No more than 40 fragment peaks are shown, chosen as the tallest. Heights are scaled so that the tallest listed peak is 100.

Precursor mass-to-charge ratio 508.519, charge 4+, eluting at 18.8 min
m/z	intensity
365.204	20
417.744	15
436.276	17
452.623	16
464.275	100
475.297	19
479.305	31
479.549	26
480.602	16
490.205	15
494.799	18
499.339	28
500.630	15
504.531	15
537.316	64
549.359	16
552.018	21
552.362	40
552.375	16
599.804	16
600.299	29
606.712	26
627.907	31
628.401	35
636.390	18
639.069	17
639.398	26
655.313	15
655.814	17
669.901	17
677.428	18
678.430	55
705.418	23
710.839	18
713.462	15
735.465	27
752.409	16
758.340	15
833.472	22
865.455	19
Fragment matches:
| m/z | ion |
|---|---|
| 365.204 | b3 |
| 436.276 | a4 |
| 464.275 | b4 |
| 537.316 | y4 |
| 599.804 | y10²⁺ |
| 636.390 | y5 |
| 655.313 | y11-NH3²⁺ |
| 655.814 | y11-NH3²⁺ iso1 |
| 677.428 | a6 |
| 705.418 | b6 |
| 833.472 | b7 |
| 865.455 | y7 |
Putative peptide: ARHVLQQFADNDVSRFK, highly likely, 90%
Modified residues: none
Bond coverage: 7 of 16
Protein match: Peroxisomal multifunctional enzyme type 2 (Hsd17b4, P51660)
Organism: Mus musculus
Residues whose order the peaks leave open: A1-H3, L5-Q6, F8-D10, N11-D12, S14-K17

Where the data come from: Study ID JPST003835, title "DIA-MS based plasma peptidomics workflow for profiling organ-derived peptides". Sample source (organism): Mus musculus. Peptides analyzed as is, no protease digest. The instrument was timsTOF HT.